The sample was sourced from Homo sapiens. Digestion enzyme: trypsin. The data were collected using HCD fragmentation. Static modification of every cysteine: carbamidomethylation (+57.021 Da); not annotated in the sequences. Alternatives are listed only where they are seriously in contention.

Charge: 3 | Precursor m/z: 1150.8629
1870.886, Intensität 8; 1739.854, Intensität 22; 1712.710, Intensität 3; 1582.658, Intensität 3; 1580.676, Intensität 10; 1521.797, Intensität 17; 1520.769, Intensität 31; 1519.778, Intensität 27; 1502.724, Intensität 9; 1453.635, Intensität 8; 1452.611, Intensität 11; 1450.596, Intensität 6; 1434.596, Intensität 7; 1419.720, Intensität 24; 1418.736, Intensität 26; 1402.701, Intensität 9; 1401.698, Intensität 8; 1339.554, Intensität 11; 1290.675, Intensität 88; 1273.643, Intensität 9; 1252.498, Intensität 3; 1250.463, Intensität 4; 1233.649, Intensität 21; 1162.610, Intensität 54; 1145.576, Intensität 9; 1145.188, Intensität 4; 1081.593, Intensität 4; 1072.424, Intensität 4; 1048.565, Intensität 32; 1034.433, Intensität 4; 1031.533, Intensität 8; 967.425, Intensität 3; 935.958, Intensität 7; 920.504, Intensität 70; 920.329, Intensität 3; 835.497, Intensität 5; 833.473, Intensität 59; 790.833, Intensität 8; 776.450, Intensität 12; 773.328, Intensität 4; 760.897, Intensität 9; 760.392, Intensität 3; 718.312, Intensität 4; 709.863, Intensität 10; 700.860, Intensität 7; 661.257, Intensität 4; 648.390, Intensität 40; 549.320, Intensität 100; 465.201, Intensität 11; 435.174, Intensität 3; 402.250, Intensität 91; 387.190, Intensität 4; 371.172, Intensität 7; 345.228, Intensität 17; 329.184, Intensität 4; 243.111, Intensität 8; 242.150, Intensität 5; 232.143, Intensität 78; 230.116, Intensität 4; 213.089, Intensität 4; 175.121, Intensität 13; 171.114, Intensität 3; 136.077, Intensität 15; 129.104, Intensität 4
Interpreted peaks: 175.121: y1 | 232.143: y2 | 345.228: y3 | 402.250: y4 | 549.320: y5 | 648.390: y6 | 776.450: y7 | 833.473: y8 | 920.504: y9 | 1048.565: y10 | 1162.610: y11 | 1233.649: y12 | 1290.675: y13 | 1418.736: y14 | 709.863: y14 2+ | 1519.778: y15 | 760.392: y15 2+ | 1739.854: y17 | 1870.886: y18 | 935.958: y18 2+ | 171.114: b2 | 387.190: b4 | 1034.433: b9 | 1252.498: b11 | 1339.554: b12 | 1452.611: b13 | 1580.676: b14 | 1031.533: y10-NH3 | 1145.576: y11-NH3 | 1273.643: y13-NH3 | 1401.698: y14-NH3 | 700.860: y14-H2O 2+ | 465.201: b8-H2O 2+ | 1434.596: b13-H2O | 1145.188: precursor-NH3 3+ | 230.116: int TQ | 243.111: int NQ | 329.184: int SLQ | 371.172: int QGAN | 136.077: imm(Y) | 1402.701: y14-NH3 isotope | 1520.769: y15 isotope
Proposed sequence: LGTDK[+43.0058]CDNSSMSLQMGYTQGANQSGQVFGLGR
Posterior probability: 95%
Other possibilities: [+43.0058]-LGTDKCDNSSMSLQMGYTQGANQSGQVFGLGR (5%)
Modifications: carbamylation on K5
Formula: C140H224N44O52S3
Theoretical neutral mass: 3449.5398 Da
Source protein: Calponin-2 (CNN2, Q99439)
Location: 235-266
Organism: Homo sapiens
Measured neutral mass: 3449.567 Da